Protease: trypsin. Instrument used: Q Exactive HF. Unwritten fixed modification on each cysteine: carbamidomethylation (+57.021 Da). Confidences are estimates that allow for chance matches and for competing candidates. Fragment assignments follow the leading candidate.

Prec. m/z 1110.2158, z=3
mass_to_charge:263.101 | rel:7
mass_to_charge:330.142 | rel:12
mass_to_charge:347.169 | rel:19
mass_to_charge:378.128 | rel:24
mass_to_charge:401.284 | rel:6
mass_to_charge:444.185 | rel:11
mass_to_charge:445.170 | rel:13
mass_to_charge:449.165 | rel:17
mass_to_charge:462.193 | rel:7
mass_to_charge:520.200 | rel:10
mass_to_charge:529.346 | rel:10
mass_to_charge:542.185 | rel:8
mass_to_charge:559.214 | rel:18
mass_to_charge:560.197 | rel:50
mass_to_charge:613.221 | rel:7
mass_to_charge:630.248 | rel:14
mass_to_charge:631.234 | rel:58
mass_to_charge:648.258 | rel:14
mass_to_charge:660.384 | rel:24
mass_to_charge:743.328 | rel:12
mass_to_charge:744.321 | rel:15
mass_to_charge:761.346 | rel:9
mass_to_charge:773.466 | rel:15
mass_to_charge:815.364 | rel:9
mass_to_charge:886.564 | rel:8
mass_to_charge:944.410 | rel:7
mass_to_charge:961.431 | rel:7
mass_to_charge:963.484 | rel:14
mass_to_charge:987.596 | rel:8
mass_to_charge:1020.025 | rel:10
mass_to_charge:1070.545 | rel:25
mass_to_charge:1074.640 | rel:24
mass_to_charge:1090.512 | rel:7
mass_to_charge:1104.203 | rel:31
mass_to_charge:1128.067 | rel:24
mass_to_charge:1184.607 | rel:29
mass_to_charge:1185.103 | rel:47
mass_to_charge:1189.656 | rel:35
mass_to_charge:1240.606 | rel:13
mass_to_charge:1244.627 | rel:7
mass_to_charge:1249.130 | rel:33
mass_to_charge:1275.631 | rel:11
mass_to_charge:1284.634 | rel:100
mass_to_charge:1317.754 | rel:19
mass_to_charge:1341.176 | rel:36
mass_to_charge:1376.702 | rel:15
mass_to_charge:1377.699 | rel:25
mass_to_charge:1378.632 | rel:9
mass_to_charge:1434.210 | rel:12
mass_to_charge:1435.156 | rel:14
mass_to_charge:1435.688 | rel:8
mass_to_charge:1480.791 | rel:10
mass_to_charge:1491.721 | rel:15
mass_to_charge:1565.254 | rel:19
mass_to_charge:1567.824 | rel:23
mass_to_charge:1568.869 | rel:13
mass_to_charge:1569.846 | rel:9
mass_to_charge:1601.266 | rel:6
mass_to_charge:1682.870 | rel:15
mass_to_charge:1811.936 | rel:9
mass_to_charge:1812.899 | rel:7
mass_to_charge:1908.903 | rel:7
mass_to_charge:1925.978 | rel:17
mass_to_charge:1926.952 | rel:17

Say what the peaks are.
401.28: y3+ +LLR; 529.35: y4+ +Q; 660.38: y5+ +M; 773.47: y6+ +I; 886.56: y7+ +L; 987.60: y8+ +T; 1074.64: y9+ +S; 1189.66: y10+ +D; 1317.75: y11+ +K; 1480.79: y12+ +Y; 1567.82: y13+ +S; 1682.87: y14+ +D; 1811.94: y15+ +E; 1925.98: y16+ +N; 963.48: y16++; 1020.03: y17++ +L; 1070.55: y18++ +T; 1128.07: y19++ +D; 1184.61: y20++ +L; 1249.13: y21++ +E; 1284.63: y22++ +A; 1341.18: y23++ +I; 1376.70: y24++ +A; 1434.21: y25++ +D; 1491.72: y26++ +D; 1565.25: y27++ +F; 347.17: b3+ +QAF; 462.19: b4+ +D; 648.26: b6+ +DA; 761.35: b7+ +I; 961.43: b9+ +AE; 1908.90: y16-NH3+; 1240.61: y21-NH3++; 1275.63: y22-H2O++; 330.14: b3-NH3+; 444.19: b4-H2O+; 445.17: b4-NH3+; 559.21: b5-H2O+; 560.20: b5-NH3+; 630.25: b6-H2O+; 631.23: b6-NH3+; 743.33: b7-H2O+; 744.32: b7-NH3+; 815.36: b8-NH3+; 944.41: b9-NH3+; 1104.20: prec-H2O+++; 263.10: int. FD; 378.13: int. FDD; 449.17: int. AFDD; 1185.10: y20++ M+1

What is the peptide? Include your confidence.
QAFDDAIAELDTLNEDSYKDSTLIMQLLR (confidence 0.99)

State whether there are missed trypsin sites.
1 in total, after K19.

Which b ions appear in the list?
b3, b4, b6, b7 and b9.

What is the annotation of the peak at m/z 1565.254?
At m/z 1565.254: y27++, corresponding to the last 27 residues (FDDAIAELDTLNEDSYKDSTLIMQLLR), charge 2+.